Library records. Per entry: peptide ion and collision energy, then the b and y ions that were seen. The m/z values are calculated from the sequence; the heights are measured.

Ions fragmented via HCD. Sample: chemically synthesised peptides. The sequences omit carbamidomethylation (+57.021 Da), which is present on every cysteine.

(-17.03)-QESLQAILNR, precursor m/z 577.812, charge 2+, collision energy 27
175.119 7 y1
241.082 2 b2
289.162 27 y2
328.114 12 b3
357.716 6 y6²⁺
402.246 100 y3
414.259 4 y7²⁺
441.198 30 b4
515.330 48 y4
569.257 28 b5
586.367 99 y5
640.294 64 b6
714.426 57 y6
753.378 7 b7
827.510 2 y7
914.542 2 y8

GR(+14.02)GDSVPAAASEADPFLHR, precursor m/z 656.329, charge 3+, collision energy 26
175.119 11 y1
312.178 16 y2
335.195 54 y5²⁺
342.177 19 b7²⁺
377.696 30 b8²⁺
392.709 10 y6²⁺
400.194 3 b4
413.214 77 b9²⁺
425.262 8 y3
428.227 11 y7²⁺
448.733 48 b10²⁺
487.226 3 b5
492.249 15 b11²⁺
492.749 14 y8²⁺
536.265 25 y9²⁺
556.770 10 b12²⁺
571.783 15 y10²⁺
586.294 75 b6
592.289 8 b13²⁺
607.302 11 y11²⁺
649.802 4 b14²⁺
669.383 100 y5
691.347 18 y13²⁺
698.329 2 b15²⁺
754.384 32 b8
784.410 40 y6
825.421 34 b9
855.447 45 y7
870.421 2 y17²⁺
896.458 30 b10
896.934 6 b18²⁺
983.490 7 b11
984.490 25 y8
1071.522 39 y9
1112.533 6 b12
1142.559 16 y10
1183.570 4 b13
1213.596 5 y11
1284.633 3 y12
1298.597 18 b14

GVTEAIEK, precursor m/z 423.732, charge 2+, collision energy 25
147.113 5 y1
157.097 24 b2
258.145 6 b3
276.155 6 y2
345.687 18 y6²⁺
389.239 4 y3
395.221 1 y7²⁺
460.277 16 y4
571.309 2 b6
589.319 14 y5
690.367 100 y6
700.351 2 b7

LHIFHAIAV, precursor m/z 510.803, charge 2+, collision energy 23
118.086 7 y1
189.123 22 y2
251.150 29 b2
302.207 3 y3
324.684 7 b5²⁺
360.203 48 b6²⁺
364.234 7 b3
373.245 2 y4
416.745 64 b7²⁺
452.264 76 b8²⁺
454.261 17 y8²⁺
511.303 100 b4
648.362 7 b5
657.372 7 y6
719.399 28 b6
770.456 24 y7
832.483 27 b7
903.520 7 b8
907.515 1 y8

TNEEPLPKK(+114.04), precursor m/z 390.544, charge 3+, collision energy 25
216.098 45 b2
243.655 6 y3²⁺
261.156 9 y1
345.140 12 b3
348.724 38 y5²⁺
389.251 4 y2
474.183 27 b4
477.766 6 y7²⁺
486.303 100 y3
534.788 3 y8²⁺
571.236 23 b5
599.388 6 y4
696.440 56 y5
825.483 3 y6
954.525 3 y7

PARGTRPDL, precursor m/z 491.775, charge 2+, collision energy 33
132.102 3 y1
169.097 6 b2
247.129 2 y2
320.188 24 b6²⁺
325.198 6 b3
344.182 14 y3
368.714 2 b7²⁺
382.220 2 b4
426.228 100 b8²⁺
443.249 4 y8²⁺
483.267 54 b5
500.283 3 y4
601.330 2 y5
639.369 3 b6
658.352 20 y6

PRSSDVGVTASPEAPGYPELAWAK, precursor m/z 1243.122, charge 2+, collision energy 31
147.113 16 y1
218.150 23 y2
404.229 47 y3
475.266 31 y4
543.252 48 b5
588.350 16 y5
642.321 15 b6
677.833 8 b14²⁺
798.410 29 b8
814.446 68 y7
836.402 13 b17²⁺
899.458 9 b9
970.495 20 b10
1005.992 18 b20²⁺
1034.531 9 y9
1041.510 31 b21²⁺
1057.527 48 b11
1131.583 62 y10
1170.069 11 b23²⁺
1194.595 8 y23²⁺
1202.620 25 y11
1283.623 41 b13
1354.660 100 b14
1428.716 20 y13
1508.734 9 b16
1671.797 38 b17

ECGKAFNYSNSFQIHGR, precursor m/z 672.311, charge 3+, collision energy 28
175.119 21 y1
185.103 19 y3²⁺
232.140 69 y2
241.645 9 y4²⁺
290.081 22 b2
305.675 8 y5²⁺
369.199 100 y3
379.209 17 y6²⁺
422.725 21 y7²⁺
479.746 21 y8²⁺
482.283 91 y4
485.708 5 b8²⁺
523.262 21 y9²⁺
529.224 11 b9²⁺
546.234 11 b5
604.794 11 y10²⁺
610.342 97 y5
629.761 9 b11²⁺
661.815 11 y11²⁺
693.302 10 b6
735.350 13 y12²⁺
757.410 64 y6
770.868 20 y13²⁺
807.345 18 b7
834.916 5 y14²⁺
844.442 77 y7
863.426 42 y15²⁺
892.396 4 b15²⁺
943.442 7 y16²⁺
958.485 71 y8
970.409 10 b8
1045.517 46 y9
1057.441 11 b9
1171.484 5 b10
1208.581 8 y10